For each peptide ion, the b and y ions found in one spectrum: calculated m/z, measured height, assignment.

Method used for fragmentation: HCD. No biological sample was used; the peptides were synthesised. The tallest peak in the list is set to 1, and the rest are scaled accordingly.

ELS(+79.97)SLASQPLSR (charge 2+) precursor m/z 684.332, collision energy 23
- 175.1190 0.06 <y1>
- 243.1339 0.07 <b2>
- 262.1510 0.12 <y2>
- 375.2350 0.02 <y3>
- 410.1323 0.04 <b3>
- 472.2878 0.98 <y4>
- 497.1643 0.03 <b4>
- 563.2686 0.04 <y10²⁺>
- 600.3464 0.26 <y5>
- 610.2484 0.08 <b5>
- 681.2855 0.07 <b6>
- 687.3784 0.83 <y6>
- 758.4155 1.00 <y7>
- 768.3175 0.03 <b7>
- 871.4996 0.14 <y8>
- 896.3761 0.05 <b8>
- 958.5316 0.08 <y9>
- 1125.5300 0.14 <y10>

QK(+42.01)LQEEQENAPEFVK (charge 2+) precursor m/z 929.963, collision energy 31
- 147.1128 0.17 <y1>
- 299.1714 0.51 <b2>
- 393.2496 0.10 <y3>
- 412.2554 0.35 <b3>
- 522.2922 0.14 <y4>
- 619.3450 1.00 <y5>
- 690.3821 0.17 <y6>
- 804.4250 0.12 <y7>
- 933.4677 0.11 <y8>
- 1061.5262 0.12 <y9>
- 1190.5688 0.20 <y10>
- 1319.6113 0.36 <y11>
- 1447.6699 0.12 <y12>
- 1560.7540 0.32 <y13>

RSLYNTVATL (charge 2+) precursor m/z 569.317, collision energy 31
- 132.1019 0.16 <y1>
- 233.1496 0.70 <y2>
- 244.1404 0.02 <b2>
- 304.1867 0.06 <y3>
- 317.6690 0.06 <b5²⁺>
- 357.2245 0.07 <b3>
- 368.1928 0.28 <b6²⁺>
- 417.7271 0.08 <b7²⁺>
- 453.2456 0.03 <b8²⁺>
- 503.7694 0.32 <b9²⁺>
- 520.2878 0.14 <b4>
- 634.3307 0.35 <b5>
- 735.3784 1.00 <b6>
- 834.4468 0.80 <b7>
- 905.4839 0.95 <b8>
- 1006.5316 0.19 <b9>